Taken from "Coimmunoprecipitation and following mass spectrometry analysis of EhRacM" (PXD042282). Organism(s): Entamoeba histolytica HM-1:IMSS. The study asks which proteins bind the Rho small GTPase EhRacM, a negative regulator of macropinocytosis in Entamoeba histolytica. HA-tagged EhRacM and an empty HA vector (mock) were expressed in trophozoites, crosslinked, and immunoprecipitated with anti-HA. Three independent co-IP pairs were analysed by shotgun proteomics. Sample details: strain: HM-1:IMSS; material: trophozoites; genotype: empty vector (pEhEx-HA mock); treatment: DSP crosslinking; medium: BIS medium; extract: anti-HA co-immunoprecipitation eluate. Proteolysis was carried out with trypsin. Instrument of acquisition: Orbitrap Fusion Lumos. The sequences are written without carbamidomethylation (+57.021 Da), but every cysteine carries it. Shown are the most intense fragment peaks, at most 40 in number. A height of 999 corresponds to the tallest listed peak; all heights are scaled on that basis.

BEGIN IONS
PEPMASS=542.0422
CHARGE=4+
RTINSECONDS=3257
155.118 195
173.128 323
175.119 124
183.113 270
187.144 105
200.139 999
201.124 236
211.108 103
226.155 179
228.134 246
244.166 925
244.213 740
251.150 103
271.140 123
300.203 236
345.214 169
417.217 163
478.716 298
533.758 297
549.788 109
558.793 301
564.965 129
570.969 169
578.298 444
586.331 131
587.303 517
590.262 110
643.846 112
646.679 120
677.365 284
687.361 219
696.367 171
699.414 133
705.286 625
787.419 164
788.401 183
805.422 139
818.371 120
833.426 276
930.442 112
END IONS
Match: NLNLHSISLGPSVHDVHTPK
Reliability: 0.99
PTMs: none
Chemical formula: C95H153N29O29
Theoretical neutral mass: 2164.1389 Da
Error: +0.4 ppm
Intensity explained: 61%
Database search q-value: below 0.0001
From protein: Aminoacyl-histidine dipeptidase, putative (EHI_042170, C4M4H1)
Position in protein: 475-494
Protein's organism: Entamoeba histolytica
Fragment matches: 200.139 -> a2; 244.166 -> y2; 587.303 -> y11(2+); 578.298 -> y11-H2O(2+); 173.128 -> int SI-CO; 558.793 -> y10(2+); 833.426 -> y7; 183.113 -> int SI-H2O; 228.134 -> b2; 201.124 -> int SI; 687.361 -> y13(2+); 226.155 -> y2-H2O; 696.367 -> y6; 570.969 -> y16(3+); 345.214 -> y3; 787.419 -> y15(2+); 417.217 -> y7(2+); 646.679 -> y18(3+); 643.846 -> y12(2+); 549.788 -> y10-H2O(2+); 251.150 -> int LH; 211.108 -> b2-NH3